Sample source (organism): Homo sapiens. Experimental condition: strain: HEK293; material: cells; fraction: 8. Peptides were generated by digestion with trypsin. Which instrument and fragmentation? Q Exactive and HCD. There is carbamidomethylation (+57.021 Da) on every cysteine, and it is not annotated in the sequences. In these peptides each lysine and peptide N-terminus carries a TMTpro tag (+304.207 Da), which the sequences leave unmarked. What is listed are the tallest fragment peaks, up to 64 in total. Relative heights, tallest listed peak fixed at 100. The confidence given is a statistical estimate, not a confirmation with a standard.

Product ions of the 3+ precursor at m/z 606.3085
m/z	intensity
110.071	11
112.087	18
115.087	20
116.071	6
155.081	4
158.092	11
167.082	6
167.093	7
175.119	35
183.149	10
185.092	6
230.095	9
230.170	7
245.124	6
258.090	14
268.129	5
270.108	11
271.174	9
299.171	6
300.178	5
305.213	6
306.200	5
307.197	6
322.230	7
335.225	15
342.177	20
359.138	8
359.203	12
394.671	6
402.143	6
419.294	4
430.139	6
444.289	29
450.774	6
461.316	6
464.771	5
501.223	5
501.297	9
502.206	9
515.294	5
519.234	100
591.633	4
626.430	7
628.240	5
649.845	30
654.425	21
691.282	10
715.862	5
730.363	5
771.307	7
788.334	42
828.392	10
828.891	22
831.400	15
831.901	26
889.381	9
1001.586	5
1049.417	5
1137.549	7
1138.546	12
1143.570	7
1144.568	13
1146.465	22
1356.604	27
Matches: {"RPLPCTPGDCPSR": "99%"}
Theoretical neutral mass: 1815.9045 Da; Error: -0.4 ppm; Bond coverage: 9 of 12; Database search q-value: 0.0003
Assigned peaks:
110.071	11	?
112.087	18	R-NH3 immonium
115.087	20	?
116.071	6	?
155.081	4	PG internal
158.092	11	y(1)-NH3
167.082	6	PS-H2O internal
167.093	7	?
175.119	35	y(1)
183.149	10	?
185.092	6	PS internal
230.095	9	PC-CO internal
230.170	7	?
245.124	6	y(2)-NH3
258.090	14	PC internal
268.129	5	?
270.108	11	PGD internal
271.174	9	b(2)-NH3 2+
299.171	6	?
300.178	5	?
305.213	6	cleaved tag
306.200	5	?
307.197	6	?
322.230	7	?
335.225	15	?
342.177	20	y(3)-NH3
359.138	8	PCT internal
359.203	12	y(3)
394.671	6	y(7) 2+
402.143	6	?
419.294	4	?
430.139	6	PGDC internal
444.289	29	?
450.774	6	?
461.316	6	b(1)
464.771	5	b(5) 2+
501.223	5	y(4)-H2O
501.297	9	?
502.206	9	y(4)-NH3
515.294	5	b(6) 2+
519.234	100	y(4)
591.633	4	?
626.430	7	?
628.240	5	PCTPGD internal
649.845	30	b(9) 2+
654.425	21	b(3)-NH3
691.282	10	y(6)
715.862	5	?
730.363	5	?
771.307	7	y(7)-NH3
788.334	42	y(7)
828.392	10	?
828.891	22	?
831.400	15	?
831.901	26	?
889.381	9	y(8)
1001.586	5	?
1049.417	5	y(9)
1137.549	7	?
1138.546	12	?
1143.570	7	?
1144.568	13	?
1146.465	22	y(10)
1356.604	27	y(12)